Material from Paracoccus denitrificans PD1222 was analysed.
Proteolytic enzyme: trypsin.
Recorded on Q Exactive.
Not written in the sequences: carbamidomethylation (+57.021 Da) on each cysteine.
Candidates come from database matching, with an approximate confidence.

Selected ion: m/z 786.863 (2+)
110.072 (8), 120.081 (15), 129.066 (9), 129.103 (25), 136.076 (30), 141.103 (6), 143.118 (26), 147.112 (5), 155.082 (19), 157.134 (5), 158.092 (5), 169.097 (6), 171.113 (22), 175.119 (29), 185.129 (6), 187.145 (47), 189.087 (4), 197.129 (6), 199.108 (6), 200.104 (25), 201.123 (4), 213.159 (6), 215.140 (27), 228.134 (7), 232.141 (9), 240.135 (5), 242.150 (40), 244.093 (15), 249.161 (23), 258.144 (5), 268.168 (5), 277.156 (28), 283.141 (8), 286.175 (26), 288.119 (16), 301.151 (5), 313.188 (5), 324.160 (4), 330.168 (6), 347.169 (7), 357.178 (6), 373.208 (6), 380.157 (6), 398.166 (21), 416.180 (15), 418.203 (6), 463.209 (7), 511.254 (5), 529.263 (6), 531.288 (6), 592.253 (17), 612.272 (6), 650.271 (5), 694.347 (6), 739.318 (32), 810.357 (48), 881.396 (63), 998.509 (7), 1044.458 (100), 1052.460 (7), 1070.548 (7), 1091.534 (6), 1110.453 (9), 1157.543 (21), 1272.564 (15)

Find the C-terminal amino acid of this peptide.
Arginine [R].

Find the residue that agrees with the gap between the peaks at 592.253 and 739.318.
The interval measures 147.065 and matches phenylalanine (F), residue mass 147.068.

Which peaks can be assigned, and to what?
175.119: y1 +R, 463.209: y3 +QC, 592.253: y4 +E, 739.318: y5 +F, 810.357: y6 +A, 881.396: y7 +A, 1044.458: y8 +Y, 1157.543: y9 +I, 1272.564: y10 +D, 129.066: b2 +GA, 200.104: b3 +A, 301.151: b4 +T, 416.180: b5 +D, 529.263: b6 +I, 158.092: y1-NH3, 283.141: b4-H2O, 398.166: b5-H2O, 511.254: b6-H2O, 249.161: int(IY-CO), 277.156: int(IY), 288.119: int(ATD), 330.168: int(TDI), 120.081: imm. F, 136.076: imm. Y

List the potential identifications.
GAATDIYAAFEQCR
Match probability: 0.90

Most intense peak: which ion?
The peak at m/z 1044.458 is the ion y8, which here means the last 8 residues (YAAFEQCR), charge 1+.

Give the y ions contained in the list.
y1, y3, y4, y5, y6, y7, y8, y9 and y10.

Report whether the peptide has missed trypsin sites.
None.

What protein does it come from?
Ribosome hibernation promoting factor (hpf, A1B597), residues 67 to 80.